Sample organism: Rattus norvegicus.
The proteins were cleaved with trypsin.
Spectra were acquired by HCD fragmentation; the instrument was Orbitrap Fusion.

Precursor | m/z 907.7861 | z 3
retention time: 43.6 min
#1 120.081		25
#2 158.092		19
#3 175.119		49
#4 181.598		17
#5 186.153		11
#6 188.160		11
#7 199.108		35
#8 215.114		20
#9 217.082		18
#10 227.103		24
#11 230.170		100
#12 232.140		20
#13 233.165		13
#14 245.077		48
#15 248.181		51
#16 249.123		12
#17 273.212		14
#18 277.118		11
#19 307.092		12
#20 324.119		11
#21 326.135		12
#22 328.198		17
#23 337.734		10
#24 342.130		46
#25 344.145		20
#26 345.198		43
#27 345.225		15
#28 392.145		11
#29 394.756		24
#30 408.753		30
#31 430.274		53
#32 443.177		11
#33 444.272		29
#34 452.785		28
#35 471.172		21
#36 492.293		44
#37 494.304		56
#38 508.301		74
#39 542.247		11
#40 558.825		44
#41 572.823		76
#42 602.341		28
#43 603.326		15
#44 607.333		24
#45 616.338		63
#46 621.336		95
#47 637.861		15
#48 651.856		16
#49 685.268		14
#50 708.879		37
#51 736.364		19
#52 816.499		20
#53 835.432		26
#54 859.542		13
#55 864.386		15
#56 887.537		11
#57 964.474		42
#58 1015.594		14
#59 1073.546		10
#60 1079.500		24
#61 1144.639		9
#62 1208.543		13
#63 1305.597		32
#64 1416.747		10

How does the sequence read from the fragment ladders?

From precursor m/z 907.7861 and charge 3+, the neutral mass comes to 2720.336 Da.

Starting from water plus a proton (19.018), the y series reads from the C-terminus:
y1 175.119: +156.101 = R
y2 232.140: +57.021 = G
y3 345.225: +113.085 = L/I
y4 492.293: +147.068 = F
y5 621.336: +129.043 = E
y6 736.364: +115.028 = D
y7 835.432: +99.068 = V
y8 964.474: +129.042 = E
y9 1079.500: +115.026 = D
y10 1208.543: +129.043 = E
y11 1305.597: +97.054 = P
Step from the last y ion to MH+: 1415.75 = an unread stretch

b series, N-terminal end first, starting from the mass of a proton (1.007):
b1 345.198: +344.191 = D with the terminal +229.16
b3 816.499: +471.301 = possibly K(+229.16) + N (order not shown)
b4 887.537: +71.038 = A
b5 1015.594: +128.057 = Q
b6 1144.639: +129.045 = E
b? 1416.747: +272.108 = an unread stretch

From these steps alone: [+229.1629]-D(471.301 Da)AQE(272.108 Da)PEDEVDEFLGR. Mass does not tell L from I, so L stands for either.

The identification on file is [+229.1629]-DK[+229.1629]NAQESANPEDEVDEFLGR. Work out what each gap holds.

- K[+229.1629]N: calculated 471.301, observed 471.301
- SAN: calculated 272.112, observed 272.108
Peptide mass: 2720.330 Da (calculated).

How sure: almost certain
Assignments:
ion	m/z
immonium F	120.081
y1-NH3	158.092
y1	175.119
internal-PE-CO	199.108
y2-NH3	215.114
internal-ES	217.082
internal-PE	227.103
intact tag	230.170
y2	232.140
internal-ED	245.077
internal-EF-CO	249.123
internal-EF	277.118
internal-PED-H2O	324.119
internal-DEV-H2O	326.135
y3-NH3	328.198
internal-PED	342.130
internal-DEV	344.145
b1	345.198
y3	345.225
internal-DEF	392.145
b3^2	408.753
b4^2	444.272
internal-PEDE	471.172
y4	492.293
b5^2	508.301
b6^2	572.823
y5-H2O	603.326
b7-H2O^2	607.333
b7^2	616.338
y5	621.336
b8^2	651.856
internal-PEDEVD	685.268
b9^2	708.879
y6	736.364
b3	816.499
y7	835.432
a4	859.542
b4	887.537
y8	964.474
b5	1015.594
y9	1079.500
b6	1144.639
y10	1208.543
y11	1305.597
b9	1416.747